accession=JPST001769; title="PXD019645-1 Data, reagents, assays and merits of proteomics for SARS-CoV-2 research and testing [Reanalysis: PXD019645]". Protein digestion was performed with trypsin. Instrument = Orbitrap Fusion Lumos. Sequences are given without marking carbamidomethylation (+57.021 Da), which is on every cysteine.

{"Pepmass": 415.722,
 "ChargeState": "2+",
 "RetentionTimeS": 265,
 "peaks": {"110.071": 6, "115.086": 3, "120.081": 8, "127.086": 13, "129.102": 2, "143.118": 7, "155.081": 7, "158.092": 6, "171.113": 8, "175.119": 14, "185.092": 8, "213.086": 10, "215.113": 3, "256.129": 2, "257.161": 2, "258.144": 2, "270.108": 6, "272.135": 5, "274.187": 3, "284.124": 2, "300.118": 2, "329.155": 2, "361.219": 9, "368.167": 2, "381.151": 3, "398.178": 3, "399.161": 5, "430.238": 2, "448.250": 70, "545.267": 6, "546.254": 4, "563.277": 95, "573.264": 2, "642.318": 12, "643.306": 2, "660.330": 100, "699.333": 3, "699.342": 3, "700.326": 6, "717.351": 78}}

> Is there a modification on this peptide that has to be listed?
No, none.

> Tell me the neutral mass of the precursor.
829.429 Da [(m/z − 1.00728) × 2].

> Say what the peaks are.
mz,ion
175.119,y(1)
274.187,y(2)
361.219,y(3)
448.250,y(4)
563.277,y(5)
660.330,y(6)
717.351,y(7)
171.113,b(2)
158.092,y(1)-17
257.161,y(2)-17
430.238,y(4)-18
545.267,y(5)-18
546.254,y(5)-17
642.318,y(6)-18
643.306,y(6)-17
699.342,y(7)-18
700.326,y(7)-17
143.118,a(2)
127.086,internal GP-28
155.081,internal GP
185.092,internal PD-28
213.086,internal PD
270.108,internal GPD
300.118,internal PDS

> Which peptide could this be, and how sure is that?
#1 LGPDSSVR (prob. 99%)

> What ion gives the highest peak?
That's y(6) at m/z 660.330, in other words the last 6 residues (PDSSVR), charge 1+.

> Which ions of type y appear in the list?
y1, y2, y3, y4, y5, y6 and y7.

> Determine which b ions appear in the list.
b2.

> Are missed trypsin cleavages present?
None were missed.